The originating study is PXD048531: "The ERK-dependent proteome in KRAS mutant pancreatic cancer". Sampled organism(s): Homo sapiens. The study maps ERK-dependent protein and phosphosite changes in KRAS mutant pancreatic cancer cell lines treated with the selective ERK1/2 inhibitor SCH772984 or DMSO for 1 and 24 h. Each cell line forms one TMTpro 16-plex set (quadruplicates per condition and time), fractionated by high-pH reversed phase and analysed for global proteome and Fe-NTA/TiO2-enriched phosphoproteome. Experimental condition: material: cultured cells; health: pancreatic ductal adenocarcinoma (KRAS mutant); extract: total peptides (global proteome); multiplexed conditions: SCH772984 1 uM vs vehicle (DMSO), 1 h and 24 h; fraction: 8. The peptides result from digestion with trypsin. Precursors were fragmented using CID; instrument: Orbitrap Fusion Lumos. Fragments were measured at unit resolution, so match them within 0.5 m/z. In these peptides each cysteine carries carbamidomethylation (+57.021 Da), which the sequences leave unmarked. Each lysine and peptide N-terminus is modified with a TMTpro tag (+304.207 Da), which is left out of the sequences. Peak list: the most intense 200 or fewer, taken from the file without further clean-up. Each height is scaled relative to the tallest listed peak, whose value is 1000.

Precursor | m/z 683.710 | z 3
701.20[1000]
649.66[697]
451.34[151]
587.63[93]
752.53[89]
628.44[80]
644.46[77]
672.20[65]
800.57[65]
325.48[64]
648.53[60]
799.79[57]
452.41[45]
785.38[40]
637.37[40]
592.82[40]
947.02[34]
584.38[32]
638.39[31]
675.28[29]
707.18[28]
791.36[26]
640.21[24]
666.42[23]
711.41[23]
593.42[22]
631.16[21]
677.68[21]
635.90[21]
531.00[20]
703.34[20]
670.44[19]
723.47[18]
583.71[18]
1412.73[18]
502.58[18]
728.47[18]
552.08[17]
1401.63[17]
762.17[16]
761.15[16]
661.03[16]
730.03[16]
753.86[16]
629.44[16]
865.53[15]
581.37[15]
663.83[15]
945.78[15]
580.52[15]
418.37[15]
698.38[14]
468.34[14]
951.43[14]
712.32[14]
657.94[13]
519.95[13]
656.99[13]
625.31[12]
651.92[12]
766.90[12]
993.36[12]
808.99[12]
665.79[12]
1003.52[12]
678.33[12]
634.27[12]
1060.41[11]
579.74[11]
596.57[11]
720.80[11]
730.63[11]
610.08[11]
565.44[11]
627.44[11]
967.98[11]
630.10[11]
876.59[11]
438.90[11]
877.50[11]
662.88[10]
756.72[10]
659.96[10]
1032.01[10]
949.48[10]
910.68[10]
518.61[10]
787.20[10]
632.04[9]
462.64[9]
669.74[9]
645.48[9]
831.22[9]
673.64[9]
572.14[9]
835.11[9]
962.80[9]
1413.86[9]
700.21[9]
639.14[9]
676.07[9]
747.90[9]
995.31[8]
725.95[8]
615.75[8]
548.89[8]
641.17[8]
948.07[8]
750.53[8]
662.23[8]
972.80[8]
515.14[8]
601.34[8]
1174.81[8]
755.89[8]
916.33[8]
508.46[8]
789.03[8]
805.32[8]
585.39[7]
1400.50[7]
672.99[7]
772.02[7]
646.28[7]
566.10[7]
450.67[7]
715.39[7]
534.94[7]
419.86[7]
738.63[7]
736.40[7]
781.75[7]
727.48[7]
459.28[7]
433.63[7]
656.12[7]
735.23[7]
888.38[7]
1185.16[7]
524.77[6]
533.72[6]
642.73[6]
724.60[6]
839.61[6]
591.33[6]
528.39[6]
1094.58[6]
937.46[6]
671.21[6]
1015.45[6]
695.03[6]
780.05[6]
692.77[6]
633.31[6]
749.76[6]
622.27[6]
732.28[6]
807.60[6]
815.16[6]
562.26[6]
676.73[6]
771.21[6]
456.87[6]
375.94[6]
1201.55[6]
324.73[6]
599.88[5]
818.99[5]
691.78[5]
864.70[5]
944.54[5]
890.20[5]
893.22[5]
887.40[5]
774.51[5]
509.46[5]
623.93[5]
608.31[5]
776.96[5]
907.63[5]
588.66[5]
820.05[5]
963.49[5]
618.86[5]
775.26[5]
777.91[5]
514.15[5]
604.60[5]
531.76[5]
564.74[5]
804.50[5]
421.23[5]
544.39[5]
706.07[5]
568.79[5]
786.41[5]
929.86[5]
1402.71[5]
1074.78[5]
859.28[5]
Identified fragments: 451.34: y1 +K, 649.66: y3 +PT, 325.48: y3++, 531.00: b6++, 587.63: b7++ +I, 644.46: b8++ +N, 701.20: b9++ +I, 799.79: b11++ +PT, 452.41: y1 iso1
ID: YPCFMGINIPTK
Confidence: secure
Not ruled out: none
Monoisotopic mass: 2048.1084 Da
Cleavages seen: 5 of 11
Source protein: Amidophosphoribosyltransferase (PPAT, Q06203)
Position in protein: 424-435
Residues whose order the peaks leave open: Y1-G6, P10-T11